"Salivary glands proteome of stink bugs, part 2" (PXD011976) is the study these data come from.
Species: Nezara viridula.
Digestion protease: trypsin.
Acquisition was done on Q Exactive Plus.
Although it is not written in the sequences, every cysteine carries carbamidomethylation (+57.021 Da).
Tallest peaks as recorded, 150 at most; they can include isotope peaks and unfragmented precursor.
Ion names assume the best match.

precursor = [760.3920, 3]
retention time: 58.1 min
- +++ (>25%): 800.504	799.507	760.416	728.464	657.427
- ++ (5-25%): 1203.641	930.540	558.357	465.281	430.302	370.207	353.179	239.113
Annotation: 239.11 b2-H2O; 353.18 b3-NH3; 370.21 b3; 430.30 y4; 465.28 b4-H2O; 558.36 y5; 657.43 y6; 728.46 y7; 799.51 y8; 800.50 y8 M+1; 930.54 y9; 1203.64 y12
Call: QQLLSVEDYGDTMAAVQGLLK, probability 0.90
Chemical formula: C99H163N25O34S | Mass error: +1.2 ppm | Share of listed intensity explained: 90% | Backbone bonds with an ion: 8 of 20